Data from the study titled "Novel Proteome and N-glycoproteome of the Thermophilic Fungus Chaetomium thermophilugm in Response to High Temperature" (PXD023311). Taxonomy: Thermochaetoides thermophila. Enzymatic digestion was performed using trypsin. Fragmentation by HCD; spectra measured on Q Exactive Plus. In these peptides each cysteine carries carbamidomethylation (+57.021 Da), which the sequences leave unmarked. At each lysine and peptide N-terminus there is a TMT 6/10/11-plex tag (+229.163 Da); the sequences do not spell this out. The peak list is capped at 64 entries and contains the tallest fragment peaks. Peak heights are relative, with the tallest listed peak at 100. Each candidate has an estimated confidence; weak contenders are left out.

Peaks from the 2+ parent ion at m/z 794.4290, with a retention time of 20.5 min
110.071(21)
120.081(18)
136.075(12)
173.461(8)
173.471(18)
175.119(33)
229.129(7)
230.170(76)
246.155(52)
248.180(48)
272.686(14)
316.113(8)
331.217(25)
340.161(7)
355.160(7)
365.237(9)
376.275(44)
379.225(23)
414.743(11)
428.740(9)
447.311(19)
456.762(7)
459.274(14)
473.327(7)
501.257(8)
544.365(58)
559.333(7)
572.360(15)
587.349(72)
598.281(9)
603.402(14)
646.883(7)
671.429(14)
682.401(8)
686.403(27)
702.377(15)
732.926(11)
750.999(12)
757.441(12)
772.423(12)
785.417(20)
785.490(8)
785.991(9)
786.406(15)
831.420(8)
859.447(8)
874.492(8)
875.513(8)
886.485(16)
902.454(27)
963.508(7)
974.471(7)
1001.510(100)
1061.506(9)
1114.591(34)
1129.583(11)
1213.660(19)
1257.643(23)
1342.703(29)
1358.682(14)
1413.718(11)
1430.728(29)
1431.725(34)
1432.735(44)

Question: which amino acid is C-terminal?
That is arginine (R).

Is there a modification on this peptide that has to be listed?
No, none.

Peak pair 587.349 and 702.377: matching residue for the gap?
The gap amounts to 115.028; the matching residue is aspartate (D) at residue mass 115.027.

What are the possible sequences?
TQQVAEDLVEAR
Certainty: probable

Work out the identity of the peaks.
175.119 [y1], 229.129 [y2-NH3], 230.170 [intact tag], 246.155 [y2], 316.113 [internal AED], 331.217 [b1], 459.274 [b2], 587.349 [y5], 686.403 [b4], 702.377 [y6], 757.441 [b5], 785.417 [precursor-H2O++], 831.420 [y7], 886.485 [b6], 902.454 [y8], 1001.510 [b7], 1114.591 [b8], 1129.583 [y10], 1213.660 [b9], 1257.643 [y11], 1342.703 [b10]

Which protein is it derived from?
Protein MLP1 homolog (MLP1, G0SA56, Chaetomium thermophilum), residues 772 to 783.

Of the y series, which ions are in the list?
y1, y2, y5, y6, y7, y8, y10 and y11.

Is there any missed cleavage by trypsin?
Missed sites: 0.